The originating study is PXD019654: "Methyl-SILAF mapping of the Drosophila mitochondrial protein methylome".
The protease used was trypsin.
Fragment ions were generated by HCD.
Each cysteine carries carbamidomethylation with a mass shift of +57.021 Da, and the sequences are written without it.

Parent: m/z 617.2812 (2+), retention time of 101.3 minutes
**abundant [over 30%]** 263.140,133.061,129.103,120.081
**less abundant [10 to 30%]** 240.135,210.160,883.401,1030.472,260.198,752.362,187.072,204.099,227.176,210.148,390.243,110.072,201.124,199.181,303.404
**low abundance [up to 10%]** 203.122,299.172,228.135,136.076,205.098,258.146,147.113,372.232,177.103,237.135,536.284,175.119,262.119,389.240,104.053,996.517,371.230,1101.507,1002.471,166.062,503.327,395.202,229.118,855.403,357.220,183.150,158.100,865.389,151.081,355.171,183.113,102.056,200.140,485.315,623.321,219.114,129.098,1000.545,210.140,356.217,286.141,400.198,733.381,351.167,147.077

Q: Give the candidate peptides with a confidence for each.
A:
1) DLGIHSEMFAN: 0.90

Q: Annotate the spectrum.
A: 133.061: y1, 204.099: y2, 351.167: y3, 229.118: b2, 286.141: b3, 536.284: b5, 623.321: b6, 752.362: b7, 883.401: b8, 1030.472: b9, 1101.507: b10, 187.072: y2-NH3, 865.389: b8-H2O, 201.124: a2, 258.146: a3, 855.403: a8, 1002.471: a9, 395.202: int GIHS, 102.056: imm E, 104.053: imm M, 110.072: imm H, 120.081: imm F

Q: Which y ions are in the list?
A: y1, y2 and y3.

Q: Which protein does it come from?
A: GM14349p (anon-WO0153538.36, Q9VAC1), residues 272 to 282.